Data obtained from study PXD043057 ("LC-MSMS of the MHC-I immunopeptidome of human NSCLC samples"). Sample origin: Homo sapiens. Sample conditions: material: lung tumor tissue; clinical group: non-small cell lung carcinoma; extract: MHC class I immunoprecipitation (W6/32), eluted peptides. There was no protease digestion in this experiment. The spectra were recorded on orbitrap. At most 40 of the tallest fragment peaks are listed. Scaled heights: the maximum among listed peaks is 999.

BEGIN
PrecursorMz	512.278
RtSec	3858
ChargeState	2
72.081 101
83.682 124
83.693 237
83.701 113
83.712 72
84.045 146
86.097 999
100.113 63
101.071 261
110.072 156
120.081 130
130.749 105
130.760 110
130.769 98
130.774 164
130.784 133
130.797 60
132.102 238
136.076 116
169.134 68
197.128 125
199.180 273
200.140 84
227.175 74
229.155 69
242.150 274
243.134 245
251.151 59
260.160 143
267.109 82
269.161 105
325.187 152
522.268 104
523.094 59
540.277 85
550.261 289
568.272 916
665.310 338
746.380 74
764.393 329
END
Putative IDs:
  HETSLPVQL 99%
Molecular formula: C45H74N12O15
Theoretical neutral mass: 1022.5397 Da
Species: Homo sapiens
Peaks accounted for: 132.102 (y1) | 260.160 (y2) | 267.109 (b2) | 568.272 (b5) | 764.393 (b7) | 242.150 (y2-H2O) | 243.134 (y2-NH3) | 550.261 (b5-H2O) | 746.380 (b7-H2O) | 540.277 (a5) | 169.134 (int. PV-CO) | 197.128 (int. PV) | 325.187 (int. PVQ) | 72.081 (V immonium) | 84.045 (E-H2O immonium) | 86.097 (L/I immonium) | 101.071 (Q immonium) | 110.072 (H immonium)